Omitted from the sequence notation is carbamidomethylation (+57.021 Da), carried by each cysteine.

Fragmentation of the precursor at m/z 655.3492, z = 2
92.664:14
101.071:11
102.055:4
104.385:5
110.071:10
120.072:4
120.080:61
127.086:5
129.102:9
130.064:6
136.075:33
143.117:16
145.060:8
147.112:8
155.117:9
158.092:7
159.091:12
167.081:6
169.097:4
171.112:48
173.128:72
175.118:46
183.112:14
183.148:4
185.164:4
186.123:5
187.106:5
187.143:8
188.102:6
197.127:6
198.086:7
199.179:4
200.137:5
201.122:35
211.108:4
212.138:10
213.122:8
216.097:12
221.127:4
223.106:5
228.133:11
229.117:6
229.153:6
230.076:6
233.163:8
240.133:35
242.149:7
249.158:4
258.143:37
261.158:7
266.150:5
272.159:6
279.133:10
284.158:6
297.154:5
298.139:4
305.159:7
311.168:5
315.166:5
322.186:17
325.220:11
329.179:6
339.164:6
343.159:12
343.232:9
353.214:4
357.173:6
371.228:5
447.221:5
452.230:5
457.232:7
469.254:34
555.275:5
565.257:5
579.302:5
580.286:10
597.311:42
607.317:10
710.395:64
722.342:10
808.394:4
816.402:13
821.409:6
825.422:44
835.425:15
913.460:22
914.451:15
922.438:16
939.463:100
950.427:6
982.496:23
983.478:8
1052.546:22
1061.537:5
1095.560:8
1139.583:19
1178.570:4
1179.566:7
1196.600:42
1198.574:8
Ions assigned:
175.118: y1
322.186: y2
469.254: y3
597.311: y4
710.395: y5
825.422: y6
939.463: y7
1052.546: y8
1139.583: y9
1196.600: y10
171.112: b2
258.143: b3
371.228: b4
158.092: y1-NH3
305.159: y2-NH3
452.230: y3-NH3
579.302: y4-H2O
580.286: y4-NH3
808.394: y6-NH3
922.438: y7-NH3
1179.566: y10-NH3
240.133: b3-H2O
353.214: b4-H2O
143.117: a2
343.232: a4
145.060: internal GS
173.128: internal SL-CO
183.112: internal SL-H2O
200.137: internal LN-CO
201.122: internal SL
228.133: internal LN
229.117: internal DL
230.076: internal ND
242.149: internal LQ
297.154: internal SLN-H2O
315.166: internal SLN
343.159: internal LND
357.173: internal DLQ
101.071: imm. Q
120.080: imm. F
Call: LGSLNDLQFFR
Confidence: secure, 99%
Modifications: none | Theoretical neutral mass: 1308.6826 Da | Bonds covered: 10 of 10 | Protein: Zinc-alpha-2-glycoprotein (AZGP1, P25311) | Location: 50-60 | Taxon: Homo sapiens | Residues whose order the peaks leave open: none

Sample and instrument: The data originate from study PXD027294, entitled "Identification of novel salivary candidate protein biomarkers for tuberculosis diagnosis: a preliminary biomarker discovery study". The biological material was derived from Homo sapiens. Recorded for this sample: material: saliva. Digestion enzyme: trypsin. The peptide ions were fragmented by HCD; the mass spectrometer was Q Exactive.